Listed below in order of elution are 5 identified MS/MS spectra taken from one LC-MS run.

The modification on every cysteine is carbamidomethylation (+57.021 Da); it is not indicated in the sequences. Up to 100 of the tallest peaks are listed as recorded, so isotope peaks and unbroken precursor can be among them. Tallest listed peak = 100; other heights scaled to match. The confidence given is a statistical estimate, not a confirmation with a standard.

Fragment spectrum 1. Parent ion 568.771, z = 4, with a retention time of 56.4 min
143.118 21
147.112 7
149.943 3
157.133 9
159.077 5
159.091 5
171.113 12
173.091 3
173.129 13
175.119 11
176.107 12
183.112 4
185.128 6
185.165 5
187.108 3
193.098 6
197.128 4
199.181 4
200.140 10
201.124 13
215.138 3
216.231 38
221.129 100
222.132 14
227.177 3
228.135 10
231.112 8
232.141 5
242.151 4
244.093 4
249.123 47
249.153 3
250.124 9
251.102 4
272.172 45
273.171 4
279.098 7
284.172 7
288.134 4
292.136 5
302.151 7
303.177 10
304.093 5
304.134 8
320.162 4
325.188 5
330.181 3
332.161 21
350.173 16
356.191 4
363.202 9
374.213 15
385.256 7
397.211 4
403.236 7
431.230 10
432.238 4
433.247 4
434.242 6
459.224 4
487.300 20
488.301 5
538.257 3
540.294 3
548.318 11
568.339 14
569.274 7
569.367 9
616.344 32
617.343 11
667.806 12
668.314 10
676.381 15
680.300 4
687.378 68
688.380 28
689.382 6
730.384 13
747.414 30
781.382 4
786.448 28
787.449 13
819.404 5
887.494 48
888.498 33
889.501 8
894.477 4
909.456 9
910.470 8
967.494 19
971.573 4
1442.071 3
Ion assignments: 147.112 -> y1+ +K; 284.172 -> y2+ +H; 667.806 -> y11++; 781.382 -> y14++ +AGV; 249.123 -> b2+ +FT; 320.162 -> b3+ +A; 433.247 -> b4+ +I; 231.112 -> b2-H2O+; 302.151 -> b3-H2O+; 221.129 -> a2+; 228.135 -> AGV internal; 244.093 -> DAG internal; 325.188 -> AGVP internal; 159.091 -> immonium W; 222.132 -> a2+ iso1; 250.124 -> b2+ iso1
Proposed peptides:
  FTAIYDAGVPGHLCDGQWHK (probable, 90%)
PTMs: only the fixed ones
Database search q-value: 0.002
Stretches of unproven order: F1-T2, Y5-D6, A7-V9, P10-W18
Likely interfering peptide: TFTVAELAAGR (2+), giving 175.119 -> y1+; 232.141 -> y2+; 303.177 -> y3+; 350.173 -> b3+; 374.213 -> y4+; 487.300 -> y5+; 616.344 -> y6+; 687.378 -> y7+; 786.448 -> y8+; 887.494 -> y9+

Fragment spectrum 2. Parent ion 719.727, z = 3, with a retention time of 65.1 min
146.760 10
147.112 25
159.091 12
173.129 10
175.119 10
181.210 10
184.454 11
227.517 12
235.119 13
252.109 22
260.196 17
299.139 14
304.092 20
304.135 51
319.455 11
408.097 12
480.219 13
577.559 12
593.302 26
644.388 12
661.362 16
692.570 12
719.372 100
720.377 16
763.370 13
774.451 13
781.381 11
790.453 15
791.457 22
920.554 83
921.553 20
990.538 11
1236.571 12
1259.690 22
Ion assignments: 147.112 -> y1+ +K; 260.196 -> y2+ +L; 920.554 -> y8+; 252.109 -> b2+ +HN; 480.219 -> b4+ +ID; 593.302 -> b5+ +I; 781.381 -> b7+ +ST; 763.370 -> b7-H2O+; 661.362 -> PHIEAL internal; 921.553 -> y8+ iso1
Proposed peptides:
  HNIDISTTQQVPHIEALLK (probable, 90%)
PTMs: none
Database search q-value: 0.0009
Stretches of unproven order: H1-N2, I3-D4, S6-T7, T8-V11, P12-L17

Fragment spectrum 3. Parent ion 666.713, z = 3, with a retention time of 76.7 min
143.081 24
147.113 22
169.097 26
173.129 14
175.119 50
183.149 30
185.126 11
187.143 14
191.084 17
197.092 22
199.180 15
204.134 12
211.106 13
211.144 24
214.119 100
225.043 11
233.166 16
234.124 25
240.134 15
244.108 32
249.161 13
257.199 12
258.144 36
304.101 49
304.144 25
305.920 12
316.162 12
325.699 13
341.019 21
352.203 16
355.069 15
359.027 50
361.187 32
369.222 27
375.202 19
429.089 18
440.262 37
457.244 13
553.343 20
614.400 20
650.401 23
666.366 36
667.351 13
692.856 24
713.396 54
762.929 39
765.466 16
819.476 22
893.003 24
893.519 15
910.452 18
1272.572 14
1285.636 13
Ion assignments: 175.119 -> y1+ +R; 614.400 -> y5+; 713.396 -> y13++; 762.929 -> y14++ +V; 819.476 -> y15++ +L; 893.003 -> y16++ +F; 214.119 -> b2+ +VN; 361.187 -> b3+ +F; 692.856 -> b13++; 197.092 -> b2-NH3+; 457.244 -> b4-NH3+; 375.202 -> NFL internal
Proposed peptides:
  VNFLVNAAGINRDNLLVR (probable, 90%)
PTMs: none
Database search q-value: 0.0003
Stretches of unproven order: V1-N2, N6-D13, N14-V17

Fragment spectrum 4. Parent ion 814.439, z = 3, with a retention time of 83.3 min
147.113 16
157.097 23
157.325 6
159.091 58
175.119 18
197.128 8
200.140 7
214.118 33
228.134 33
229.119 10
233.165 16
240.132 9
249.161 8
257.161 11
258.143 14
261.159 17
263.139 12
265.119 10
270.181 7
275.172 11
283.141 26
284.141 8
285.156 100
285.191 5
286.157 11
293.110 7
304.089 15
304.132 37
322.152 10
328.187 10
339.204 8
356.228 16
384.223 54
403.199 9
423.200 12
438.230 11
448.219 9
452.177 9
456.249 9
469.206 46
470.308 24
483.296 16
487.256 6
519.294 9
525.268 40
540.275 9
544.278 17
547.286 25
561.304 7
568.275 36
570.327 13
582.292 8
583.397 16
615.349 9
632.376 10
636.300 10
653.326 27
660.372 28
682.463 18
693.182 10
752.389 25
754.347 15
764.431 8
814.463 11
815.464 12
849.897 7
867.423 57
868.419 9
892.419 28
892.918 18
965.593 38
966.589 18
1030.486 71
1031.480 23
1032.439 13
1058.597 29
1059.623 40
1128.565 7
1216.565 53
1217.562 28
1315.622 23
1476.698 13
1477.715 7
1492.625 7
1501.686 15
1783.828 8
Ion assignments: 175.119 -> y1+ +R; 470.308 -> y4+ +PVV; 583.397 -> y5+ +L; 682.463 -> y6+ +V; 965.593 -> y8+ +PW; 214.118 -> b2+ +VN; 384.223 -> b4+ +LG; 483.296 -> b5+ +V; 1476.698 -> b14+; 257.161 -> y2-NH3+; 356.228 -> y3-NH3+; 1128.565 -> b11-H2O+; 228.134 -> VGA internal; 270.181 -> LGV internal; 285.156 -> NLG internal; 159.091 -> immonium W; 286.157 -> NLG internal iso1; 966.589 -> y8+ iso1
Proposed peptides:
  VNLGVGAYRTDDSQPWVLPVVR (probable, 90%)
PTMs: none
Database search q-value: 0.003
Stretches of unproven order: V1-N2, L3-G4, G6-Q14, P15-W16, P19-V21

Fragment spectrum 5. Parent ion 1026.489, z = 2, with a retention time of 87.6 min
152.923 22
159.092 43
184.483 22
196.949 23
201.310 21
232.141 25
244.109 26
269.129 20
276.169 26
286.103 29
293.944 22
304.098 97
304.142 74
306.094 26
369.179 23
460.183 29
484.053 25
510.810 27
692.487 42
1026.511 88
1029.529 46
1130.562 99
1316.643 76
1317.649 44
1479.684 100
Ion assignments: 276.169 -> y2+ +TR; 1029.529 -> y9+; 1130.562 -> y10+ +T; 1316.643 -> y11+ +W; 1479.684 -> y12+ +Y; 244.109 -> b2+ +GW; 460.183 -> b4+ +DT; 159.092 -> immonium W; 1317.649 -> y11+ iso1
Proposed peptides:
  GWDTLYWTSYTTSTITR (probable, 90%)
PTMs: none
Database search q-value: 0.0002
Stretches of unproven order: G1-W2, D3-T4, S9-I15, T16-R17

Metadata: The sample derives from Bos taurus. Experimental condition: material: anterior pituitary; time: 21 weeks of age. The proteins underwent trypsin digestion. Setup: Q Exactive HF, HCD.